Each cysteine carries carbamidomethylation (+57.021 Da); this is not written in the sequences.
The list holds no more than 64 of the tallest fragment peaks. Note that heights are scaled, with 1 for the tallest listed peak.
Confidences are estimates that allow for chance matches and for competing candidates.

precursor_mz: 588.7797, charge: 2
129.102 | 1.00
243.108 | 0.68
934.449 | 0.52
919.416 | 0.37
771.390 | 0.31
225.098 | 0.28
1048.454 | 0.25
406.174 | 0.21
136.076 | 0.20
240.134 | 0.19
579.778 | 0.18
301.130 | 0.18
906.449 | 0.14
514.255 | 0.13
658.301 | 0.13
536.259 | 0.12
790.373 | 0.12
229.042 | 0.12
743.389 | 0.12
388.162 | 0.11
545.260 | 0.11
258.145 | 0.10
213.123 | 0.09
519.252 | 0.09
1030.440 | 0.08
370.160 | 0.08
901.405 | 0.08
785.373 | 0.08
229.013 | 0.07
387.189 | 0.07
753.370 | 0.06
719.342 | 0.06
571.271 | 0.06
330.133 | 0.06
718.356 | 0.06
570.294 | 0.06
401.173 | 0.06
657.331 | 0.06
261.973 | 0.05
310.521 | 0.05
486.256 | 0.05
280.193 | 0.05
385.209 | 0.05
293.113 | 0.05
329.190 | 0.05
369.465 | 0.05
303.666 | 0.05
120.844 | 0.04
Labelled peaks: 243.11 (y2) | 934.45 (b8) | 919.42 (y8) | 771.39 (b7) | 225.10 (y2-H2O) | 1048.45 (y9) | 406.17 (y3) | 136.08 (imm. Y) | 240.13 (b2-H2O) | 579.78 (prec-H2O^2+) | 301.13 (int. YH) | 658.30 (b6) | 536.26 (b9^2+) | 790.37 (y7) | 743.39 (a7) | 388.16 (y3-H2O) | 258.15 (b2) | 519.25 (y4) | 1030.44 (y9-H2O) | 370.16 (b3-NH3) | 901.41 (y8-H2O) | 387.19 (b3) | 753.37 (b7-H2O) | 719.34 (y6) | 385.21 (int. AEAL)
Putative peptide: KEEAEALYHS - 99%
Modifications: none | Monoisotopic mass: 1175.5459 Da | Precursor error: -0.9 ppm | Share of listed intensity explained: 64% | Cleavages seen: 8 of 9 | Species: Homo sapiens

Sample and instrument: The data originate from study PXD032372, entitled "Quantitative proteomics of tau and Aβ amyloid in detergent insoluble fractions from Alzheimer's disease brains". Origin (species): Homo sapiens. Protein cleavage by Lys-N. How were the spectra acquired? On Orbitrap Eclipse, using HCD.